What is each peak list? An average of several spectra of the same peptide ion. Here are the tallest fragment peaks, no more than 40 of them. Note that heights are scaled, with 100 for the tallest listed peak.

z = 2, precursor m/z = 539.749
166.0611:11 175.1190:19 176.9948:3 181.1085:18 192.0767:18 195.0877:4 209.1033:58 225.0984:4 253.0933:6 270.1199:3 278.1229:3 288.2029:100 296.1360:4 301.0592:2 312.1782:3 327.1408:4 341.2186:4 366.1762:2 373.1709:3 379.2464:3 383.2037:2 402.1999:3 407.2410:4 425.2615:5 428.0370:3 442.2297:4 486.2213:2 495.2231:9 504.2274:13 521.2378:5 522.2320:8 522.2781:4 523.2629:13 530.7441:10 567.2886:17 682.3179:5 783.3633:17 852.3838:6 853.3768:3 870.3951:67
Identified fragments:
y1	175.12
a2	181.11
b2	209.10
HS internal	225.10
b3-H2O	278.12
b3	296.14
y8-H2O(2+)	495.22
y8(2+)	504.23
prec-H2O(2+)	530.74
y4	567.29
y5	682.32
y6	783.36
y7-H2O	852.38
y7-NH3	853.38
y7	870.40
Top hit: AHSTDYQTR
Confidence: near certain, 99%
Modified residues: none
Monoisotopic mass: 1077.4839 Da
Intensity explained: 54%
From protein: D-tagatose-1,6-bisphosphate aldolase subunit GatZ (gatZ, P0C8J8)
Organism: Escherichia coli
Order not fixed by the main ion series: Y6-T8

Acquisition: The specimen is from Escherichia coli. The technique used to fragment the peptides was HCD.